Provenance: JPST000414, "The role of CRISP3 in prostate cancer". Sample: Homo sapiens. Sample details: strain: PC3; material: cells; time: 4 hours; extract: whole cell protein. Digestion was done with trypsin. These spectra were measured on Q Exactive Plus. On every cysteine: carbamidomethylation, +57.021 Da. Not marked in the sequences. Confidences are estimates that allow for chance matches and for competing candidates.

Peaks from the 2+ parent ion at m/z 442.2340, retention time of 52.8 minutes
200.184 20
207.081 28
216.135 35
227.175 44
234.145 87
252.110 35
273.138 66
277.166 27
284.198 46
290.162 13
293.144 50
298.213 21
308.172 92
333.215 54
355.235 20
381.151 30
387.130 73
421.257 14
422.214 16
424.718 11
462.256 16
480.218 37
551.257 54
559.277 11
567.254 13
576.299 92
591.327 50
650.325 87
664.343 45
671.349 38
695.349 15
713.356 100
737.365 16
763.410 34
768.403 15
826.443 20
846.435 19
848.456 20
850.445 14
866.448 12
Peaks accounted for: 234.145 -> y2+, 333.215 -> y3+, 462.256 -> y4+, 576.299 -> y5+, 713.356 -> y6+, 826.443 -> y7+, 308.172 -> b3+, 422.214 -> b4+, 551.257 -> b5+, 650.325 -> b6+, 737.365 -> b7+, 216.135 -> y2-H2O+, 559.277 -> y5-NH3+, 695.349 -> y6-H2O+, 290.162 -> b3-H2O+, 252.110 -> internal HN, 381.151 -> internal HNE, 480.218 -> internal HNEV
Interpretation: GIHNEVSK
How sure: 0.99
Monoisotopic mass: 882.4559 Da
Precursor mass error: -2.8 ppm
Explained intensity: 54%
Taxon: Homo sapiens
Observed mass: 882.453 Da
Specificity: one end was not made by the enzyme
Order not shown by the fragments: none